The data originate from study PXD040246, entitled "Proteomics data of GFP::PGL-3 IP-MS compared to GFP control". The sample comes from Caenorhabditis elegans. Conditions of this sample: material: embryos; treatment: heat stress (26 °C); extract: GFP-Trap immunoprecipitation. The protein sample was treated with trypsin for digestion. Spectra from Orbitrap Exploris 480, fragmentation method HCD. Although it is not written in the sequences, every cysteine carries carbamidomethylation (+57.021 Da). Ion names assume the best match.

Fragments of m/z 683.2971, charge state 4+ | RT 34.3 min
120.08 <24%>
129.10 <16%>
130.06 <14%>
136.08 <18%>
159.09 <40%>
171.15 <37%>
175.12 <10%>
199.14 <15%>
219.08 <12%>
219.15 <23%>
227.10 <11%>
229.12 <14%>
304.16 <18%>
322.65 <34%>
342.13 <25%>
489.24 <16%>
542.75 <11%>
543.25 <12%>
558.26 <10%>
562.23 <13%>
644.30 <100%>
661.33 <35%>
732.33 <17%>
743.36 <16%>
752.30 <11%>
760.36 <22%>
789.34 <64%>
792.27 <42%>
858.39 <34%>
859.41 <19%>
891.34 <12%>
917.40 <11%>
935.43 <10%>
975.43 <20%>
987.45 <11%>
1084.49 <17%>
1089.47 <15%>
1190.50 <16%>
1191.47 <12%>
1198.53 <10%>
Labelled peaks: 175.12 y(1); 219.08 b(2); 304.16 y(2); 322.65 y(5)²⁺; 342.13 internal PED; 542.75 y(9)²⁺; 543.25 y(9)²⁺+i; 644.30 y(5); 743.36 y(6); 792.27 b(7); 858.39 y(7); 891.34 b(8); 987.45 y(8); 1084.49 y(9); 1198.53 y(10)
Best candidate: M[Oxidation]AEGEEEVQDGIVENPEDVPQDER (confidence 0.99)
Mods: oxidation on M1
Elemental formula: C110H172N30O49S
Precursor mass error: -0.6 ppm
Protein: Tetratricopeptide SHNi-TPR domain-containing protein (nasp-2, O17687)
Protein positions: 210-233
Organism: Caenorhabditis elegans